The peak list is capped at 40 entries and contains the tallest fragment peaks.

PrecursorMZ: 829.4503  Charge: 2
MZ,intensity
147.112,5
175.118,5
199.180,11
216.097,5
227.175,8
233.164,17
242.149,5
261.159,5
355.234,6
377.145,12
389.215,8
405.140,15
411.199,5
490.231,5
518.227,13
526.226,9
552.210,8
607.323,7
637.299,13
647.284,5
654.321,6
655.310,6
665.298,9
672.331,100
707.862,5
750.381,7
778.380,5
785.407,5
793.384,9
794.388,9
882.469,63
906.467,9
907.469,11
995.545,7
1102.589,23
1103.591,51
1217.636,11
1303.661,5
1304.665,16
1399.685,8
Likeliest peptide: LLQSNPVLE[+57.0215]AFGNAK
Assignment confidence: high, 90%
PTMs: carbamidomethylation on E9; Molecular formula: C74H120N20O23; Error: +1.5 ppm; Bond coverage: 8 of 14; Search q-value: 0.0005; Neutral mass: 1656.886 Da
Matched peaks: y1 147.112, y4 389.215, y6 607.323, y7 793.384, y8 906.467, y10 1102.589, y12 1303.661, b2 227.175, b3 355.234, a2 199.180

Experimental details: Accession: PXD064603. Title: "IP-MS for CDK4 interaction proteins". This sample is of Homo sapiens origin. HEK-293T cells transfected with Flag-CDK4 or Flag empty vector for 48 h, NP-40 lysis, Flag M2-agarose immunoprecipitation, SDS-PAGE, in-gel digestion; Orbitrap Fusion Lumos LC-MS/MS. Enzymatic digestion was performed using trypsin. Mass spectrometer: Orbitrap Fusion Lumos. Fragmentation method: HCD.